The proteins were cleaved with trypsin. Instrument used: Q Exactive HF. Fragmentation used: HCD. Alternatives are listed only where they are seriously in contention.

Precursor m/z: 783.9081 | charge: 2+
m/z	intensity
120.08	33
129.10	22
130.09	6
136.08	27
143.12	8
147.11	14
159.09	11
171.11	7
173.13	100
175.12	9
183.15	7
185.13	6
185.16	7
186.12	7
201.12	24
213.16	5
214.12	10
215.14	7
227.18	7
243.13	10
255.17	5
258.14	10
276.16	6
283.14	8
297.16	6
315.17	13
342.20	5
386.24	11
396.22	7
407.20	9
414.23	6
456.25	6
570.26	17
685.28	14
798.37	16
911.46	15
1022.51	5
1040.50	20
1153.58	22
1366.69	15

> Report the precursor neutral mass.
1565.802 Da, from (m/z − 1.00728) × 2.

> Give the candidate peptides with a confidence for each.
SIGGVIEILDYMEK (confidence 0.99)

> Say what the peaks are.
mz,ion
173.13,a(2)
136.08,Imm-Y
201.12,b(2)
1153.58,y(9)
129.10,y(1)-H2O
1040.50,y(8)
570.26,y(4)
798.37,y(6)
1366.69,y(12)
911.46,y(7)
685.28,y(5)
147.11,y(1)
315.17,b(4)
386.24,a(5)
214.12,int GGV
243.13,int IE
258.14,b(3)
407.20,y(3)
143.12,int IG-CO
171.11,int IG
215.14,int IE-CO
227.18,int IL
396.22,b(5)-H2O
185.16,int VI-CO
130.09,y(1)-NH3
276.16,y(2)
414.23,b(5)
297.16,b(4)-H2O
342.20,int VIE
213.16,int VI

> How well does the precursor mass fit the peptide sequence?
+0.4 ppm, based on a calculated m/z of 783.9078.

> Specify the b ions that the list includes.
b2, b3, b4 and b5.

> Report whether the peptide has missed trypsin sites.
None present.